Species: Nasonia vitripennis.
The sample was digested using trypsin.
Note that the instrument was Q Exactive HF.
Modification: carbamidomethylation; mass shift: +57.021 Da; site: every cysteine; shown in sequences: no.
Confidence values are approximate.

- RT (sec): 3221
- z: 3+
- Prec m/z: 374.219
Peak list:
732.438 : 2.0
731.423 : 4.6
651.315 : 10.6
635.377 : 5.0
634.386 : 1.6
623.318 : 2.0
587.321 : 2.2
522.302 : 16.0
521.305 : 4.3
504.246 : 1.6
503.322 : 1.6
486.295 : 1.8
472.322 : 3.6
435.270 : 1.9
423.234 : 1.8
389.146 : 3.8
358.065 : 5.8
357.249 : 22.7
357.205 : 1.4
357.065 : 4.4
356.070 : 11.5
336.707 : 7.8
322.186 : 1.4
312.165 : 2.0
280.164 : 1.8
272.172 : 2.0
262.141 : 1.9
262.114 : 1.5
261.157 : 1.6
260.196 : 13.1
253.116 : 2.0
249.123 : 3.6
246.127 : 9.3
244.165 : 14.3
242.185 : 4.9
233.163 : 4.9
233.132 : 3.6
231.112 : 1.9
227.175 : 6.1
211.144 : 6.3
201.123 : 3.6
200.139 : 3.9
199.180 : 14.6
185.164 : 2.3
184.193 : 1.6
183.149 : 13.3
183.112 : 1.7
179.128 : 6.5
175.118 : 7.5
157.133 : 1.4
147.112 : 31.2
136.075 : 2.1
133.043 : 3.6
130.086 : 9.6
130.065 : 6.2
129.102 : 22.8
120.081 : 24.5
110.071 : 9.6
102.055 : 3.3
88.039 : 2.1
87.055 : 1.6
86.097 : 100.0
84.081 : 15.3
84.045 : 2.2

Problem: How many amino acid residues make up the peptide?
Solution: 9 residues.

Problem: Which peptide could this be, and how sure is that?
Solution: M(+15.99)LKDFIPLK
Match confidence: very strong
Alternative assignments: none

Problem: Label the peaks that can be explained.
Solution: 86.097 (immonium L/I) | 147.112 (y1+) | 120.081 (immonium F) | 129.102 (y1-H2O+) | 357.249 (y3+) | 84.081 (immonium K-NH3) | 183.149 (internal IP-CO) | 260.196 (y2+) | 651.315 (b5+) | 130.086 (y1-NH3+) | 179.128 (y3++) | 211.144 (internal IP) | 233.163 (internal FI-CO) | 242.185 (y2-H2O+) | 233.132 (a2+) | 587.321 (b5-CH4SO+) | 88.039 (immonium D) | 623.318 (a5+) | 261.157 (internal FI) | 504.246 (b4+)

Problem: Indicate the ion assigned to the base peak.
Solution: The peak at m/z 86.097 is assigned to immonium L/I, which represents the immonium ion of leucine or isoleucine.

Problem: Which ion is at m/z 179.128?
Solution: The peak at m/z 179.128 is y3++: the last 3 residues (PLK), charge 2+.

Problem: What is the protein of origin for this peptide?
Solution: Enoyl-[acyl-carrier-protein] reductase, mitochondrial (100119843, A0A7M7LLY5), residues 163 to 171.